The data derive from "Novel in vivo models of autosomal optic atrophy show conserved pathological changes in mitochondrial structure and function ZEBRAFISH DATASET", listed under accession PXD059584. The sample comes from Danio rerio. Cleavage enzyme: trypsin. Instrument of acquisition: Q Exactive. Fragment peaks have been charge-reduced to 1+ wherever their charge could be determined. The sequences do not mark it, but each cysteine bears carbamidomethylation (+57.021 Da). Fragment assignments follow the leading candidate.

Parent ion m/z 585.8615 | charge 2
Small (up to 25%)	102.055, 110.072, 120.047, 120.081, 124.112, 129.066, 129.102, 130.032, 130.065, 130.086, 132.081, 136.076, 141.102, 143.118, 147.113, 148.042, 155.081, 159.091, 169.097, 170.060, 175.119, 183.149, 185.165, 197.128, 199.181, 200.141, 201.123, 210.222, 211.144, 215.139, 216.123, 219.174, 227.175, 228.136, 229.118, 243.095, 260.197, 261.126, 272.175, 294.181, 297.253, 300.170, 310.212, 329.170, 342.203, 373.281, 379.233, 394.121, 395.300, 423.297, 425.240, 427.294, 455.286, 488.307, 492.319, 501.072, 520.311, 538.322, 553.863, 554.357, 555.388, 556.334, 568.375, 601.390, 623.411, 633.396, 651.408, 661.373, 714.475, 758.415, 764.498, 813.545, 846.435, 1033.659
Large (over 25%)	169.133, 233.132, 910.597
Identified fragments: y1 +K at 147.113 | y2 +L at 260.197 | y3 +L at 373.281 | y4 +D at 488.307 | y5 +L at 601.390 | y6 +I at 714.475 | y7 +V at 813.545 | y8 +P at 910.597 | b2 +M[Oxidation]L at 261.126 | y1-H2O at 129.102 | y1-NH3 at 130.086 | b2-CH4SO at 197.128 | b3-CH4SO at 294.181 | a1 at 120.047 | a2 at 233.132 | prec-CH4SO++ at 553.863 | int LP-CO at 183.149 | int IL-CO at 199.181 | int LD-CO at 201.123 | int LP at 211.144 | int IL at 227.175 | int LD at 229.118 | int LPV at 310.212 | int ILD at 342.203 | int LPVI at 423.297 | int ILDL at 455.286 | int PVILD at 538.322 | int PVILDL at 651.408
Peptide: M[Oxidation]LPVILDLLK, 99%
Modified residues: oxidation on M1
Molecular formula: C55H99N11O14S
Precursor error: -0.8 ppm
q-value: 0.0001
Taxon: Danio rerio
Residues whose order the peaks leave open: M1-L2